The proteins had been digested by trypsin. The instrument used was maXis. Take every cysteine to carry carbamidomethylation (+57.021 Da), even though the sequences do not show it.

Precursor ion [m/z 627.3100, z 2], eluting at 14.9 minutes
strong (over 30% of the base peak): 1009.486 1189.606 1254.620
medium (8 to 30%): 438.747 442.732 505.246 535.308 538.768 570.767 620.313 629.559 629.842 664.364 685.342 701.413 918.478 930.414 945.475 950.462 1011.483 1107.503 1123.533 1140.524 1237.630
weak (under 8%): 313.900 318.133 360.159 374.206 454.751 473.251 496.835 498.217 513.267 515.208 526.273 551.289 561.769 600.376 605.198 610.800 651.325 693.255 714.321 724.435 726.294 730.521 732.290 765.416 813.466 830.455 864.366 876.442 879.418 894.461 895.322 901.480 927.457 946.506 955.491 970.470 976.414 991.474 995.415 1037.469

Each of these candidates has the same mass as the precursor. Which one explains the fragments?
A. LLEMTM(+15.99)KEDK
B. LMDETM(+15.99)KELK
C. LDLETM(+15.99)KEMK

Option B: LMDETM(+15.99)KELK. Matches (b and y ions) = 3 for A, 9 for B and 3 for C.

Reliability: 0.99
Fragment matches:
b3	360.159
y6-H2O++	374.206
y8++	505.246
y9-CH4SO++	538.768
y9++	570.767
y5	664.364
y6-CH4SO	701.413
y6	765.416
y7-CH4SO	830.455
y7-H2O	876.442
y7	894.461
b8-H2O	976.414
y8-H2O	991.474
y8	1009.486
b9	1107.503
y9	1140.524